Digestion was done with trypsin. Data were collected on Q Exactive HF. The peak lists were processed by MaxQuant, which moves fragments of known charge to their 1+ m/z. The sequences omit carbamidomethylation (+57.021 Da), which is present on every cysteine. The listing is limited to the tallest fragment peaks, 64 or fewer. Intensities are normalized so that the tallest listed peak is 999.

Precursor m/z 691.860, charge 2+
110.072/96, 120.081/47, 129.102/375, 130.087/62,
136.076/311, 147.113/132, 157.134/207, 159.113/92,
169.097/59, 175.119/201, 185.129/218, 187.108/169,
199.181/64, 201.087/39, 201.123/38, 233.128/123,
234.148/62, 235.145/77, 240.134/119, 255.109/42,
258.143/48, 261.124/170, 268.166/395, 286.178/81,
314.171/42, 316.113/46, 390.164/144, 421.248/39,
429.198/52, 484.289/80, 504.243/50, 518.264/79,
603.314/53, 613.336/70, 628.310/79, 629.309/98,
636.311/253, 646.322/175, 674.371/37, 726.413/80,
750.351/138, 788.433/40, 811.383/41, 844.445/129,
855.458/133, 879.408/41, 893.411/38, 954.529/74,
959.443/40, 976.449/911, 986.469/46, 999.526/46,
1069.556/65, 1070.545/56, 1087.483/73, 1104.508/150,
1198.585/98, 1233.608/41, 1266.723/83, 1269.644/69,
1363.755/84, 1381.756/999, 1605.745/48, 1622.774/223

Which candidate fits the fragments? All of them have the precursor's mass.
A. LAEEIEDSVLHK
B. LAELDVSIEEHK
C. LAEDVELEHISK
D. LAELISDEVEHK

Answer: C
A count of matched b and y ions gives 7 for A, 6 for B, 13 for C and 6 for D.

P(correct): 0.99
Peak assignments: 129.102 (y1-H2O), 185.129 (b2), 157.134 (a2), 855.458 (y7), 147.113 (y1), 1198.585 (y10), 110.072 (immonium H), 286.178 (a3), 484.289 (y4), 726.413 (y6), 954.529 (y8), 613.336 (y5), 1269.644 (y11), 1069.556 (y9), 130.087 (y1-NH3), 234.148 (y2), 429.198 (b4), 314.171 (b3)